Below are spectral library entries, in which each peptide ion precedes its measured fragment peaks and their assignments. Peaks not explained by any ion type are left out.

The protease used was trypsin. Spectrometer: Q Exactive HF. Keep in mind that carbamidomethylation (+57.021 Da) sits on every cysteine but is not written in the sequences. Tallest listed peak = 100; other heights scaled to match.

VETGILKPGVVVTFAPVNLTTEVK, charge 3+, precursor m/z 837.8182
	120.081=33 = imm. F
	129.102=22 = y1-H2O
	147.113=7 = y1
	169.134=8 = int(PV-CO)
	197.128=7 = int(PV)
	201.123=27 = a2
	221.129=8 = int(TF-CO)
	229.119=29 = b2
	242.187=5 = int(LK)
	246.181=4 = y2
	249.124=9 = int(TF)
	254.150=6 = int(PGV)
	272.161=6 = int(TGI)
	311.172=6 = int(PVN)
	330.165=4 = b3
	353.218=8 = int(PGVV)
	382.245=8 = int(KPGV)
	387.187=5 = b4
	424.255=4 = int(PVNL)
	452.286=7 = int(PGVVV)
	472.276=7 = a5
	476.271=8 = y4
	500.271=11 = b5
	500.788=27 = y9++
	536.306=7 = y10++
	577.319=10 = y5
	595.345=5 = b6-H2O
	613.355=8 = b6
	638.385=8 = b13-H2O++
	690.401=5 = y6
	804.446=17 = y7
	903.508=6 = y8
	994.594=14 = b10
	1000.566=100 = y9
	1071.603=26 = y10
	1093.663=17 = b11
	1192.723=8 = b12
	1218.671=19 = y11
	1275.761=10 = b13-H2O
	1293.776=4 = b13
	1319.724=18 = y12
	1418.779=4 = y13
Estimated confidence: confident, 99%

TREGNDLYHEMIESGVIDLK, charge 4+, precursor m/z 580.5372
	102.056=28 = imm. E
	104.053=11 = imm. M
	110.072=19 = imm. H
	129.103=56 = y1-H2O
	130.087=14 = y1-NH3
	136.076=19 = imm. Y
	147.113=33 = y1
	260.197=37 = y2
	375.223=15 = y3
	488.307=32 = y4
	543.752=24 = b9++
	608.273=100 = b10++
	644.396=12 = y6
	673.290=12 = b6
	673.793=44 = b11++
	674.295=58 = b11++ isotope
	730.336=20 = b12++
	731.423=21 = y7
	758.872=10 = y13-NH3++
	794.853=12 = b13++
	857.873=10 = b15-H2O++
	949.431=19 = b8
Estimated confidence: confident, 99%

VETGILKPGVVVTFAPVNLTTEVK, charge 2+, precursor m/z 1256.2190
	129.103=28 = y1-H2O
	242.186=19 = int(LK)
	246.182=9 = y2
	272.160=17 = int(TGI)
	311.172=8 = int(PVN)
	353.219=8 = int(PGVV)
	357.213=5 = y3-H2O
	369.178=10 = b4-H2O
	385.246=10 = int(TGIL)
	387.188=22 = b4
	401.204=12 = int(ETGI)
	472.276=28 = a5
	476.271=5 = y4
	482.259=4 = b5-H2O
	500.271=50 = b5
	577.321=14 = y5
	585.361=15 = a6
	595.343=14 = b6-H2O
	613.355=30 = b6
	690.400=5 = y6
	741.450=10 = b7
	804.442=8 = y7
	950.047=13 = y18++
	994.593=5 = b10
	1000.567=33 = y9
	1071.602=12 = y10
	1093.661=8 = b11
	1142.176=5 = y22++
	1142.668=9 = y22++ isotope
	1192.725=10 = b12
	1218.671=7 = y11
	1247.718=7 = p-NH3++
	1319.722=12 = y12
	1418.779=9 = y13
	1419.780=10 = y13 isotope
	1511.887=16 = b15
	1517.853=13 = y14
	1673.940=6 = y16
	1770.997=100 = y17
	1899.107=8 = y18
	2012.166=5 = y19
Estimated confidence: confident, 99%